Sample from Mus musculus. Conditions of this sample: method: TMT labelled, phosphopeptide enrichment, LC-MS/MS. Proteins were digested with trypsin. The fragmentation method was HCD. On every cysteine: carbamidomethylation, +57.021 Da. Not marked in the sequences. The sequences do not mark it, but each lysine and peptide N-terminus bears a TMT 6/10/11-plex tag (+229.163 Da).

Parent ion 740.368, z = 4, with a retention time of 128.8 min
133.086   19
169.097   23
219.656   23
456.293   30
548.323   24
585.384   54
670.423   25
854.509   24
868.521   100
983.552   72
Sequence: ELILS(ph)SEPS(ph)PAVT(ph)PVTPTTLIAPR
Probability: 20%
Other contenders: ELILSS(ph)EPS(ph)PAVT(ph)PVTPTTLIAPR (confidence 15%); ELILS(ph)SEPS(ph)PAVTPVT(ph)PTTLIAPR (confidence 10%); ELILS(ph)SEPSPAVT(ph)PVT(ph)PTTLIAPR (confidence 10%)
The peaks do not settle the modification site.
Fragment matches for the first candidate: internal PA at 169.10, y(4) at 456.29, b(3) at 585.38, y(6) at 670.42, b(6)-H3PO4 at 854.51, y(8) at 868.52, b(7)-H3PO4 at 983.55